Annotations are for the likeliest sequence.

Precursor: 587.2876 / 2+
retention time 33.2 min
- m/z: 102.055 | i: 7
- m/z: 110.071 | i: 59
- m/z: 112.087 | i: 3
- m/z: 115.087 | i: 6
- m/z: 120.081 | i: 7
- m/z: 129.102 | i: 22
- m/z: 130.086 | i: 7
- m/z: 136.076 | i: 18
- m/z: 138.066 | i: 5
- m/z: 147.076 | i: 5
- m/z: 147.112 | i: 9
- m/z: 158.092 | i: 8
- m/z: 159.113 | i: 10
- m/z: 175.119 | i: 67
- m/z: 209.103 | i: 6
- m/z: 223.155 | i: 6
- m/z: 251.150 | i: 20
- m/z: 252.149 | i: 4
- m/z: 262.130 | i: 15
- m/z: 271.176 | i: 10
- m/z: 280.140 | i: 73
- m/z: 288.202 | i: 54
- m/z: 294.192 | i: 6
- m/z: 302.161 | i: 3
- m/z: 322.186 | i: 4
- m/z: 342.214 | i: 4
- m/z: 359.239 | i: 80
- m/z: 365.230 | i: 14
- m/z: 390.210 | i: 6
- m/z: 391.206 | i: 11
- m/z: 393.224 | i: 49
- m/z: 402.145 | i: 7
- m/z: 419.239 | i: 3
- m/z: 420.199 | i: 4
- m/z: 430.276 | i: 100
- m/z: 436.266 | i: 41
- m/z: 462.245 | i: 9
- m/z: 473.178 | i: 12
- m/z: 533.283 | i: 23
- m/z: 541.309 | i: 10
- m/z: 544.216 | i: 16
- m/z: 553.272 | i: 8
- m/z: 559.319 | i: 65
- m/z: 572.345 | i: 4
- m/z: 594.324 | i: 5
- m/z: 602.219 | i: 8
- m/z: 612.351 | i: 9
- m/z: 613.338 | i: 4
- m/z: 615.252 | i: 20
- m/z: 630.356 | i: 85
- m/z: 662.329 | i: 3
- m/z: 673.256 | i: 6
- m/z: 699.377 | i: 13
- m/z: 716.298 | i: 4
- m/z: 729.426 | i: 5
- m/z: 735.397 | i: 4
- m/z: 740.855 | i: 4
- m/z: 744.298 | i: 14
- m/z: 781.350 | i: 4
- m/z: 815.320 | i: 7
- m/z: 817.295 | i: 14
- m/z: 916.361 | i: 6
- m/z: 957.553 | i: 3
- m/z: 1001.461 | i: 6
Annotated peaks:
imm. E 102.06
imm. H 110.07
imm. R-NH3 112.09
a2+ 115.09
y1-NH3+ 158.09
y1+ 175.12
int. AH 209.10
int. HL-CO 223.16
int. HL 251.15
b3-H2O+ 262.13
y2-NH3+ 271.18
b3+ 280.14
y2+ 288.20
int. AHL 322.19
y3-NH3+ 342.21
y3+ 359.24
a4+ 365.23
b4+ 393.22
int. HLC[+47.9847] 402.15
y4+ 430.28
int. AHLC[+47.9847] 473.18
y5-H2O+ 541.31
b5+ 544.22
y5+ 559.32
y6-H2O+ 612.35
b6+ 615.25
y6+ 630.36
a7+ 716.30
b7+ 744.30
y7+ 781.35
Putative IDs: {"AAHLC[+47.9847]AEAALR": "probable, 90%"}
Modifications: trioxidation on C5; Chemical formula: C47H80N16O17S; Calculated monoisotopic mass: 1172.5608 Da; Share of listed intensity explained: 74%; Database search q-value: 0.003; Source protein: Proliferation-associated protein 2G4 (PA2G4, Q9UQ80); Position in protein: 145-155; Measured neutral mass: 1172.561 Da; Order not fixed by the main ion series: A1-H3

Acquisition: The sample derives from Homo sapiens. Experimental condition: treatment: untreated. Cleavage enzyme: trypsin. Fragmentation by HCD; spectra measured on Orbitrap Exploris 240.